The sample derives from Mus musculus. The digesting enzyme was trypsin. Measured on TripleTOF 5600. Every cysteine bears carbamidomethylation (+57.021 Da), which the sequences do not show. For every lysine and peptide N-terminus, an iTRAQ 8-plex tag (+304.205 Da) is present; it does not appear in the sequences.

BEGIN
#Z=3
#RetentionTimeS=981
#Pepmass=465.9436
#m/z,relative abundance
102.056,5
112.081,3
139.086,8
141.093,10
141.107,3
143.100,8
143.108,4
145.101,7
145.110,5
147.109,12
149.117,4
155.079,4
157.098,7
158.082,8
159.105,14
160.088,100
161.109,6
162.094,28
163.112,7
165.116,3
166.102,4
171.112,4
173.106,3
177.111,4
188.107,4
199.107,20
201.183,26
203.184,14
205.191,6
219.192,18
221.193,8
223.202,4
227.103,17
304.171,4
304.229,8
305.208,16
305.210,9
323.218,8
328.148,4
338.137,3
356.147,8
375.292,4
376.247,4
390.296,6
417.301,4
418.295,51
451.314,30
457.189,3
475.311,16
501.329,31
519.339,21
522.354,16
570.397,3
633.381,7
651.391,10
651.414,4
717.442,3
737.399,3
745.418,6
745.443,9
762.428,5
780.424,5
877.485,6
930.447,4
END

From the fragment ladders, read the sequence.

Precursor (3+) at m/z 465.9436: neutral mass 1394.809 Da.

Beginning at water plus a proton (19.018), read the y ions from the C-terminus:
y1 451.314: +432.296 = K(+304.21)
y2 522.354: +71.040 = A
y3 651.391: +129.037 = E
y5 877.485: +226.094 = tentatively E + P, order unknown
From the end of the y ladder to the whole peptide (MH+): 518.33 = tentatively L/I + T, after taking off the terminal +304.21, order unknown

Stepping through the b ions from the N-terminus, beginning from a proton (1.007):
b1 418.295: +417.288 = L/I with the terminal +304.21
b2 519.339: +101.044 = T

Putting the steps together: LT<226.094>EAK. This is not a full sequence. L is written for L/I.

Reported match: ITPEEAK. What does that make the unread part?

PE weighs 226.095, for the gap of 226.094.
Its calculated mass is 1394.823 Da, and the precursor gives 1394.809.

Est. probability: 0.99
Matched peaks:
451.314 y1+
522.354 y2+
651.391 y3+
877.485 y5+
418.295 b1+
519.339 b2+
633.381 y3-H2O+
762.428 y4-H2O+
501.329 b2-H2O+
390.296 a1+
328.148 internal TPE
457.189 internal TPEE
305.210 whole tag